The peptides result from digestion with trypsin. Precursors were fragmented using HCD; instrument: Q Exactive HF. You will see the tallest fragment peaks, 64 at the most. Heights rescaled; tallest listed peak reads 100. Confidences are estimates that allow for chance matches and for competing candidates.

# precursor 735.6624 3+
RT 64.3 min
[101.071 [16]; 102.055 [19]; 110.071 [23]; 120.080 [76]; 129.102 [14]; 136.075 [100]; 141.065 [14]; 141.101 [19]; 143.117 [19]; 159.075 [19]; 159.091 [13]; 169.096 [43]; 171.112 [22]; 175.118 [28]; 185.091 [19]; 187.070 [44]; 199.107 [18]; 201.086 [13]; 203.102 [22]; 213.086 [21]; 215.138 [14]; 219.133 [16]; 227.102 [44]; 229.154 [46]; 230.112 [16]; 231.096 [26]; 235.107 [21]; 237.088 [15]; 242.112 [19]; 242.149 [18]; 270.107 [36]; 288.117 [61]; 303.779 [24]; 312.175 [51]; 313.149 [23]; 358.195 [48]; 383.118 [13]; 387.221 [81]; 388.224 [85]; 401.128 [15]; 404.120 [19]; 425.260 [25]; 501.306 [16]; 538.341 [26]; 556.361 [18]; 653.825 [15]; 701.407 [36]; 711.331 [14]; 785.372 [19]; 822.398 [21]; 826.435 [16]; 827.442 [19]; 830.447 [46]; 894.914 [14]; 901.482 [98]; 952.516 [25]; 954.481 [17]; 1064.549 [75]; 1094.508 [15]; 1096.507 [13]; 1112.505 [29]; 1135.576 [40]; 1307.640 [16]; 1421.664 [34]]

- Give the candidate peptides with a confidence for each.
  #1 ADTEGYFDGNAYAEYLLHR, 0.99

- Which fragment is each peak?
  y1: 175.118
y2: 312.175
y3: 425.260
y4: 538.341
y5: 701.407
y6: 830.447
y7: 901.482
y8: 1064.549
y9: 1135.576
y11++: 653.825
y12: 1421.664
y12++: 711.331
y15++: 894.914
b2: 187.070
b3: 288.117
b3-H2O: 270.107
a2: 159.075
internal-AE: 201.086
internal-TE-CO: 203.102
internal-TE-H2O: 213.086
internal-TE: 231.096
internal-AY: 235.107
Imm-E: 102.055
Imm-H: 110.071
Imm-F: 120.080
Imm-Y: 136.075

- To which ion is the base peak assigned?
  m/z 136.075: Imm-Y, the immonium ion of tyrosine.

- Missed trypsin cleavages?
  The peptide contains none.

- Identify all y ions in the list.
  y1, y2, y3, y4, y5, y6, y7, y8, y9, y11, y12 and y15.

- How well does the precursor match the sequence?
  Theory gives m/z 735.6676; the error is then -7.1 ppm.